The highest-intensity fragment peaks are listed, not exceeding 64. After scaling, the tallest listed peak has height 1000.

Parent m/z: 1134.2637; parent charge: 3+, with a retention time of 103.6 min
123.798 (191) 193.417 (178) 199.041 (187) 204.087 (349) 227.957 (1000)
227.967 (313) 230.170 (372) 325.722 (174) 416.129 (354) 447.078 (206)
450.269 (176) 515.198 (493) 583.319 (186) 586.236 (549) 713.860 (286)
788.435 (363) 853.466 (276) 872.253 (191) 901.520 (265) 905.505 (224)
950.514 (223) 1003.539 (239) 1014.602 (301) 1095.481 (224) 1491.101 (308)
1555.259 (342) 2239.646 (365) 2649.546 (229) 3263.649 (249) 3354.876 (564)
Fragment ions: 230.17 whole tag, 713.86 y13++, 788.44 b6+, 901.52 b7+, 1003.54 y9+, 1014.60 b8+
Proposed peptide: [TMT6plex]-GSTIAEILQLTGVSVEM[Oxidation]PPNDSPSETITLR
Match probability: 60%

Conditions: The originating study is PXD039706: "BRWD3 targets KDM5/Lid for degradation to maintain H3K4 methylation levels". The biological source of the sample is Drosophila melanogaster. The sample: material: embryos; time: 18-24 h after egg laying; extract: anti-HA immunoprecipitation; mixed conditions: BRWD3-HA IP and Oregon-R control IP, 3 replicates each. Digestion enzyme: trypsin. These are HCD spectra acquired on Orbitrap Fusion.